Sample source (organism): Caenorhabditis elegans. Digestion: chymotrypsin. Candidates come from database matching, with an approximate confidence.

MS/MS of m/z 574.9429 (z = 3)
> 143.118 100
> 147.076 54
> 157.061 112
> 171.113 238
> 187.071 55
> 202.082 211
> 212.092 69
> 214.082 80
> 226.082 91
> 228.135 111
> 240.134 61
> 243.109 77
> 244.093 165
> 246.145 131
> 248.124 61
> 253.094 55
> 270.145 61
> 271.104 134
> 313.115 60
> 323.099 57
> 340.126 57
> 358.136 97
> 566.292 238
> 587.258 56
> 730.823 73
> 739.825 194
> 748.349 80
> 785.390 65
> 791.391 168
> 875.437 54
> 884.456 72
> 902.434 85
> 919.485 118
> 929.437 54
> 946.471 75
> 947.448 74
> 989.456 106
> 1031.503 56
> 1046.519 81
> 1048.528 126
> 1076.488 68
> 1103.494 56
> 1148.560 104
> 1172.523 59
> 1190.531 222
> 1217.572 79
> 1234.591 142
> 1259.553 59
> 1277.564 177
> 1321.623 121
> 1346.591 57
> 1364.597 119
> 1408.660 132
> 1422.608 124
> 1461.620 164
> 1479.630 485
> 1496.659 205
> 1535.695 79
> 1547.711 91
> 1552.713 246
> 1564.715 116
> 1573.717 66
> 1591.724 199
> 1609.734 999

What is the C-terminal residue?
L/I, that is, leucine or isoleucine.

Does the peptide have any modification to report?
Negative.

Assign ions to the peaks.
246.145 y2 +NL, 791.391 y7, 919.485 y8 +K, 1048.528 y9 +E, 1234.591 y11 +GE, 1321.623 y12 +S, 1408.660 y13 +S, 748.349 y14 2+ +S, 1552.713 y15 +G, 1609.734 y16 +G, 171.113 b2 +IG, 228.135 b3 +G, 1591.724 b16, 1031.503 y9-NH3, 1217.572 y11-NH3, 1535.695 y15-NH3, 730.823 b15-NH3 2+, 1573.717 b16-H2O, 143.118 a2, 187.071 internal GE, 202.082 internal SN, 226.082 internal NE-H2O, 244.093 internal NE

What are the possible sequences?
IGGSSSGEEKKNESSNL
Estimated confidence: near certain, 99%

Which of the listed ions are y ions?
y2, y7, y8, y9, y11, y12, y13, y14, y15 and y16.